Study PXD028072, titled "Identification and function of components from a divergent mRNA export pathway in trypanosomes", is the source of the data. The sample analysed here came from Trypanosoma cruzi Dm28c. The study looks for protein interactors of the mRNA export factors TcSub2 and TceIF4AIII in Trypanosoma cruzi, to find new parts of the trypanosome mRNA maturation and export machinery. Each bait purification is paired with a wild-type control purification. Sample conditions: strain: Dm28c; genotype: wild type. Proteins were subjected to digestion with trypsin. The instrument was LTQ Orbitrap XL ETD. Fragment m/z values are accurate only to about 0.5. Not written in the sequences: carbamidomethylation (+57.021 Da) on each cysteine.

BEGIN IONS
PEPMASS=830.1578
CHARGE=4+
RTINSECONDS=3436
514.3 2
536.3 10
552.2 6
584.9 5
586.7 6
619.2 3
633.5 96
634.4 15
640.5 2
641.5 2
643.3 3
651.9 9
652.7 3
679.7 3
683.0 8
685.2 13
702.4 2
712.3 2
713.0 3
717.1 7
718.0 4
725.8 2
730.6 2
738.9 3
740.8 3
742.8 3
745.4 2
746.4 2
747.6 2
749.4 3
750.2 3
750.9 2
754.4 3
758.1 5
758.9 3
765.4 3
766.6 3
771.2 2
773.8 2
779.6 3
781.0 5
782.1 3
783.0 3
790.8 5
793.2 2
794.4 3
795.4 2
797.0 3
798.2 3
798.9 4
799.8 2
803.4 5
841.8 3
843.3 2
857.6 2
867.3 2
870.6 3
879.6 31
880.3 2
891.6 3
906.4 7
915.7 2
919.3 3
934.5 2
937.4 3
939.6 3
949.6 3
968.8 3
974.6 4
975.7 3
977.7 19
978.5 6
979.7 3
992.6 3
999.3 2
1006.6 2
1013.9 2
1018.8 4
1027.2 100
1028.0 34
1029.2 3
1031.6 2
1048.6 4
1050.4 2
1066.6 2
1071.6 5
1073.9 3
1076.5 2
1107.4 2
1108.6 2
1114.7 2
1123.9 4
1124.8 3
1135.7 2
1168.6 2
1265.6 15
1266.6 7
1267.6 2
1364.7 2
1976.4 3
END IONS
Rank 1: SINIHHDPEDDELNQPVVPPPPMTLDELR
P(correct): 0.90
Other possibilities: none close
Chemical formula: C144H225N39O49S | Precursor error: -0.4 ppm | Bond coverage: 7 of 28 | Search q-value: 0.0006 | From protein: C2 domain-containing protein (TCDM_06709, V5BG00) | Residues: 91-119 | Neutral mass: 3316.602 Da | Stretches of unproven order: S1-H6, D7-Q15, P16-V17, P22-R29
Peak assignments: 536.3: y9++, 633.5: y11++, 651.9: b17+++, 685.2: b18+++ or b6-NH3, 702.4: b6, 781.0: y14++, 879.6: b15++, 974.6: y8, 975.7: y8 iso1, 977.7: b17++, 1027.2: b18++, 1168.6: y10, 1265.6: y11, 1266.6: y11 iso1, 1364.7: y12